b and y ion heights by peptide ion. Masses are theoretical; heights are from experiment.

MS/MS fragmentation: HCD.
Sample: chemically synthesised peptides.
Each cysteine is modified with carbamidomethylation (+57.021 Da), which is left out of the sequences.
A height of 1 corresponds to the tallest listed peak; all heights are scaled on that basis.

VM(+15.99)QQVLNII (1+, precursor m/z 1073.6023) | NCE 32
```text
245.1860	0.050 [y2]
247.1111	0.313 [b2]
375.1697	0.308 [b3]
503.2282	1.000 [b4]
602.2966	0.686 [b5]
715.3807	0.181 [b6]
829.4236	0.108 [b7]
942.5077	0.114 [b8]
```

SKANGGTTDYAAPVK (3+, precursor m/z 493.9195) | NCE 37
```text
147.1128	0.359 [y1]
172.1206	0.014 [y3++]
216.1343	0.125 [b2]
246.1812	0.130 [y2]
287.1714	0.045 [b3]
324.6894	0.011 [y6++]
343.2340	1.000 [y3]
414.2711	0.395 [y4]
458.2358	0.030 [b5]
485.3082	0.423 [y5]
498.2251	0.054 [b10++]
515.2573	0.062 [b6]
616.3049	0.045 [b7]
648.3715	0.298 [y6]
717.3526	0.012 [b8]
763.3985	0.187 [y7]
832.3795	0.161 [b9]
864.4462	0.045 [y8]
```

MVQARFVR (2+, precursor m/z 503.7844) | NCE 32
```text
175.1190	1.000 [y1]
231.1162	0.249 [b2]
274.1874	0.095 [y2]
359.1747	0.099 [b3]
388.7299	0.056 [y6++]
421.2558	0.119 [y3]
438.2641	0.098 [y7++]
586.3130	0.162 [b5]
733.3814	0.108 [b6]
776.4526	0.078 [y6]
832.4498	0.242 [b7]
```

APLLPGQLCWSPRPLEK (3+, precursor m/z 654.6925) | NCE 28
```text
147.1128	0.020 [y1]
169.0972	0.090 [b2]
276.1554	0.003 [y2]
282.1812	0.234 [b3]
370.2267	0.002 [y6++]
395.2653	0.135 [b4]
486.2922	0.015 [y4]
586.7977	0.008 [y9++]
642.3933	0.002 [y5]
643.3397	0.008 [y10++]
677.3981	0.007 [b7]
707.3690	0.017 [y11++]
735.8798	0.045 [y12++]
738.8926	0.003 [b13++]
739.4461	0.050 [y6]
784.4061	1.000 [y13++]
826.4781	0.052 [y7]
840.9481	0.135 [y14++]
897.4902	0.043 [y15++]
946.0165	0.010 [y16++]
1012.5574	0.032 [y8]
1172.5881	0.035 [y9]
1285.6721	0.013 [y10]
1470.7522	0.002 [y12]
1567.8049	0.002 [y13]
```

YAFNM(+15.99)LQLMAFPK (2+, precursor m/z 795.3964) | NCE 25
```text
147.1128	0.045 [y1]
235.1077	0.356 [b2]
244.1656	1.000 [y2]
382.1761	0.150 [b3]
391.2340	0.446 [y3]
462.2711	0.268 [y4]
496.2191	0.088 [b4]
547.7905	0.045 [y9++]
593.3116	0.241 [y5]
604.8120	0.165 [y10++]
643.2545	0.104 [b5]
678.3461	0.709 [y11++]
706.3956	0.264 [y6]
713.8647	0.106 [y12++]
756.3385	0.071 [b6]
834.4542	0.423 [y7]
884.3971	0.074 [b7]
947.5383	0.394 [y8]
997.4811	0.076 [b8]
1094.5737	0.249 [y9]
1128.5216	0.083 [b9]
1199.5587	0.135 [b10]
1208.6166	0.401 [y10]
1346.6272	0.132 [b11]
1355.6851	0.150 [y11]
```

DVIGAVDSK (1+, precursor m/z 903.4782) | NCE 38
```text
147.1128	0.226 [y1]
215.1026	0.908 [b2]
234.1448	1.000 [y2]
328.1867	0.219 [b3]
349.1718	0.628 [y3]
385.2082	0.595 [b4]
448.2402	0.277 [y4]
456.2453	0.331 [b5]
519.2773	0.147 [y5]
576.2988	0.352 [y6]
689.3828	0.103 [y7]
```